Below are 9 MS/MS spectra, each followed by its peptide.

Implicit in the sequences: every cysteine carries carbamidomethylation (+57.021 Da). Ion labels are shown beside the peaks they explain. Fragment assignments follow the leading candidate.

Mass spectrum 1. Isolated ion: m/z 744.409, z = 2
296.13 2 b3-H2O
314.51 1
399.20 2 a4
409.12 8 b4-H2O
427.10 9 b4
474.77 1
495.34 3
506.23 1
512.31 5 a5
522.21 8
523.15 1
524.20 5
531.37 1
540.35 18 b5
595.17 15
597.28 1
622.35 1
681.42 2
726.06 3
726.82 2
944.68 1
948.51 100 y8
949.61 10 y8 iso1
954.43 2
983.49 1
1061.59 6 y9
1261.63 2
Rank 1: ILSLIPIGFDEDR (confidence 0.99)

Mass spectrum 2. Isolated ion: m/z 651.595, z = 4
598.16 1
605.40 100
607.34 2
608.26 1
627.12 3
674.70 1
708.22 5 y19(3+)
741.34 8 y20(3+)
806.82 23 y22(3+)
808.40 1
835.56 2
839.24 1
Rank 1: VSPVVTDDLLVHAAGNREHFDALK (confidence 0.90)

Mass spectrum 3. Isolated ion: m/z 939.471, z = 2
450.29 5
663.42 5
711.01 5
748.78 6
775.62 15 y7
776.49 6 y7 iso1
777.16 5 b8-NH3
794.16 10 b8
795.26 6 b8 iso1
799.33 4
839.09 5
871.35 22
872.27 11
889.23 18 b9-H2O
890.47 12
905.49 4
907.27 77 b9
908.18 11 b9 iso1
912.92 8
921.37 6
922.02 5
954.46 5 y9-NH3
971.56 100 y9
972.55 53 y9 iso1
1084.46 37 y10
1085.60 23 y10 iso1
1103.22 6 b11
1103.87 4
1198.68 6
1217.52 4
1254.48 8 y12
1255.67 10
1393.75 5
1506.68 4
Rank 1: AMCSSSGLLPVLLDSAEK (confidence 0.90)

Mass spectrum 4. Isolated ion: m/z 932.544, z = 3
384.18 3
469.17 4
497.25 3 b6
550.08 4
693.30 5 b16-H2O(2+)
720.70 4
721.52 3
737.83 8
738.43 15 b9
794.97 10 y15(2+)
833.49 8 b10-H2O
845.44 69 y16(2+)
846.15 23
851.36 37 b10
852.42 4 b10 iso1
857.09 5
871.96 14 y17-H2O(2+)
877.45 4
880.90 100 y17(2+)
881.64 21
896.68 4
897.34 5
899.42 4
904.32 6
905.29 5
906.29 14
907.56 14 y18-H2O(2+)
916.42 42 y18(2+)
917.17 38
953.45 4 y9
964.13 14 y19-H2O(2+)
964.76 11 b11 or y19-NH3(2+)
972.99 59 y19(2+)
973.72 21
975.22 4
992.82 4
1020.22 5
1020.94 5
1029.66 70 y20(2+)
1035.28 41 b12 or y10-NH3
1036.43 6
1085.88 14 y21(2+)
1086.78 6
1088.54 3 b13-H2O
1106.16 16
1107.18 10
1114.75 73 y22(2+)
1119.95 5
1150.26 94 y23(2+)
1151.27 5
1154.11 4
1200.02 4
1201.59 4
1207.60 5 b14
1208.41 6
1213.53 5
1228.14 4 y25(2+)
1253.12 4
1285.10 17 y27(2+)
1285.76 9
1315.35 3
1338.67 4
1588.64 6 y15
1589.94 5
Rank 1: LLGGGVAGLLIAATPVQIVVGSFNSEGKK (confidence 0.99)

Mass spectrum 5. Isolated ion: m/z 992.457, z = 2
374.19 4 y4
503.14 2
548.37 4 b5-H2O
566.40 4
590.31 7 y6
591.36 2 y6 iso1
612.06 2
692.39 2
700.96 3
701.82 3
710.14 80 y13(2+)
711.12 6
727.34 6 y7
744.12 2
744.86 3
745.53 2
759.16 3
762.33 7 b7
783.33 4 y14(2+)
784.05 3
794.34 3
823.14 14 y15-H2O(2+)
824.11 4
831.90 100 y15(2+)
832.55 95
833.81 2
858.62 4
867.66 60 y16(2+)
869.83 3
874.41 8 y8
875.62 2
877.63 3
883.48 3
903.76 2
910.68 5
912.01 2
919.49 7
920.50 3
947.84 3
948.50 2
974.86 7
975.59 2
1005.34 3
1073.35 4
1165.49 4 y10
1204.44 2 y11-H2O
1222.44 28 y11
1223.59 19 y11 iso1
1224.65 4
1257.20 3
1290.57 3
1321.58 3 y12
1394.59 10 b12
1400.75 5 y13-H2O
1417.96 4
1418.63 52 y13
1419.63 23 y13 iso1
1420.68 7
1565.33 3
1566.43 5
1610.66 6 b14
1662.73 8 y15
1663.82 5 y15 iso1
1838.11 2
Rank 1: SYAPFPVGCMFHSEGGLK (confidence 0.99)

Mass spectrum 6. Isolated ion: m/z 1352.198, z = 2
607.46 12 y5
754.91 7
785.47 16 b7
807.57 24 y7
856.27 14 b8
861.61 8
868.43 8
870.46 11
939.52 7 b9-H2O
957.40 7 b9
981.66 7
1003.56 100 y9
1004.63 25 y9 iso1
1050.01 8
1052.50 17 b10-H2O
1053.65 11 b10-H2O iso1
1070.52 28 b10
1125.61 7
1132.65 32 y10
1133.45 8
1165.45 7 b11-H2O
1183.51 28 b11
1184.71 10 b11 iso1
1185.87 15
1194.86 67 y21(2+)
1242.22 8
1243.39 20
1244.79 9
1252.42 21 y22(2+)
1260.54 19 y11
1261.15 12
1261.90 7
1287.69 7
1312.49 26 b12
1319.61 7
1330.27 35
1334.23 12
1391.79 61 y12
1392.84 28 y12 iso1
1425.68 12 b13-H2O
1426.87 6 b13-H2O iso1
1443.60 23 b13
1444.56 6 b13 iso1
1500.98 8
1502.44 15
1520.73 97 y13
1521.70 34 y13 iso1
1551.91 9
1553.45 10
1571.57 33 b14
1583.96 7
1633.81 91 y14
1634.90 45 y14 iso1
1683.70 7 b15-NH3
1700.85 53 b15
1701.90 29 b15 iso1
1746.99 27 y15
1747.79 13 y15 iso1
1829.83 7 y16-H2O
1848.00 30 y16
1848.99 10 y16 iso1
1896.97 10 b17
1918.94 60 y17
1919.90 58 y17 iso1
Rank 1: TVDKPEDATIIEMQEPVSLTFALR (confidence 0.99)

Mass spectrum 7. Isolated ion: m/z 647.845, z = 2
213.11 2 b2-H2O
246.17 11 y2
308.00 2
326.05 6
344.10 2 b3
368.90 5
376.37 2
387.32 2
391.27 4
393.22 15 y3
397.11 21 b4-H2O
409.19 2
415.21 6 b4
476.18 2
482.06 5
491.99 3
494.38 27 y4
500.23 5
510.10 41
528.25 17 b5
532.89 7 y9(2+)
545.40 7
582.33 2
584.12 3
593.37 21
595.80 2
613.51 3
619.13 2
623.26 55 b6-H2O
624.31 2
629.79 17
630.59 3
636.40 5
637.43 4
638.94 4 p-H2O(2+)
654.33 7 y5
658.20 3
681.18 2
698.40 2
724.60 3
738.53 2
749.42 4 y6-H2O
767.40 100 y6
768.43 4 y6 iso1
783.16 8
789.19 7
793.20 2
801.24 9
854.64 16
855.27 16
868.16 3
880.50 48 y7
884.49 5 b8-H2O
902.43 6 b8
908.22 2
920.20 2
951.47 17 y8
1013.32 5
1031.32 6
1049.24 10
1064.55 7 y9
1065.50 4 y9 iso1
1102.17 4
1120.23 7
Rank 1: ETLALLCTFAR (confidence 0.99)

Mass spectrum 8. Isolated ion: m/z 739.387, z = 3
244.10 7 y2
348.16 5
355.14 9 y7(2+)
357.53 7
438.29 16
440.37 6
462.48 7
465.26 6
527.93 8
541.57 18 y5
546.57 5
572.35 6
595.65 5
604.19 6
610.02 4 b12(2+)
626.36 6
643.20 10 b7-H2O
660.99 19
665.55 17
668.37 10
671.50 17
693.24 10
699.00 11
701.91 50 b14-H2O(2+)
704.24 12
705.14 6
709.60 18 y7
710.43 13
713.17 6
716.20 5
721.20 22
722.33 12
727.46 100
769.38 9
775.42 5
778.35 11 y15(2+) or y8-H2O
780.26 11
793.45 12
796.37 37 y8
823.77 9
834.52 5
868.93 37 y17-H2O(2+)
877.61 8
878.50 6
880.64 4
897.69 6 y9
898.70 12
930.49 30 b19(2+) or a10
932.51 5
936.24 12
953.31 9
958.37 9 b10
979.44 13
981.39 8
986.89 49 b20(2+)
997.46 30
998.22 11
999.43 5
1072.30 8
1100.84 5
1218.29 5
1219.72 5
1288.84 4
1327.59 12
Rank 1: GFADAAQAPELFTTSPALAIPK (confidence 0.90)

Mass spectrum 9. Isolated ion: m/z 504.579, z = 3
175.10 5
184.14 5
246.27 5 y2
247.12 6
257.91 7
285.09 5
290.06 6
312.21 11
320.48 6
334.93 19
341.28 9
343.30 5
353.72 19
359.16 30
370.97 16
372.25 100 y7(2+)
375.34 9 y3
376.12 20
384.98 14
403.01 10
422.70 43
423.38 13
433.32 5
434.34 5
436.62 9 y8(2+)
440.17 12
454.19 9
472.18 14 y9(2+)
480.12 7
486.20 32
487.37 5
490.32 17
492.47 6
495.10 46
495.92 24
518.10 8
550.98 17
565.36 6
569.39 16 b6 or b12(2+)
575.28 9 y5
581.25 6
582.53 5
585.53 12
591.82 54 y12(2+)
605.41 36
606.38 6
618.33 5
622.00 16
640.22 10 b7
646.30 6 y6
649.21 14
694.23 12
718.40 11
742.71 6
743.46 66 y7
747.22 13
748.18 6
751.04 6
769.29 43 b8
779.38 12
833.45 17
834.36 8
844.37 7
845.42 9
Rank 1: EAEPAAAEPAAEEVK (confidence 0.99)

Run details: The biological source of the sample is Oryza sativa. Tryptic digests of cultured rice cell proteins, optionally fractionated by SCX or IEF; nanoLC-MS/MS on an LTQ Orbitrap hybrid ion trap-orbitrap. The protease used was trypsin. Acquired on LTQ Orbitrap. The fragment scans are low resolution (about ±0.5 m/z).